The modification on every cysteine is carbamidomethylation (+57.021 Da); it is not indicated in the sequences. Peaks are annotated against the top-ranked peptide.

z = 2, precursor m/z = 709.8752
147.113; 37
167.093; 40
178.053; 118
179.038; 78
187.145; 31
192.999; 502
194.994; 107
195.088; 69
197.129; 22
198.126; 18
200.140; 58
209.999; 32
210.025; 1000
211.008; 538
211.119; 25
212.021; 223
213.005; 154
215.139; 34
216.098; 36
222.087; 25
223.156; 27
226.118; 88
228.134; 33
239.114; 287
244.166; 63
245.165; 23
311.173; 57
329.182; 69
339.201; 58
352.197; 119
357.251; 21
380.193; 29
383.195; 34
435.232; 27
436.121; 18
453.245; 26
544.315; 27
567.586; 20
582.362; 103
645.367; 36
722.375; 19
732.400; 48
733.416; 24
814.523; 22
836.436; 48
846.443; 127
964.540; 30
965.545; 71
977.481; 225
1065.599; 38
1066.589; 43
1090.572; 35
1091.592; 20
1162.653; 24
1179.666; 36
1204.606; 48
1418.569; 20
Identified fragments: 544.315 = y5, 645.367 = y6, 732.400 = y7, 846.443 = y8, 977.481 = y9, 1090.572 = y10, 1204.606 = y11, 215.139 = b2, 329.182 = b3, 197.129 = b2-H2O, 311.173 = b3-H2O, 187.145 = a2
Matches:
- LTNIMNSTGAQIR (fairly confident)
PTMs: none | Elemental formula: C58H103N19O20S | Order taken from the database: L1-T2, G9-R13

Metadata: Recorded for this sample: organism: Plasmodium falciparum. The proteins were cleaved with trypsin. Peptide fragmentation: HCD.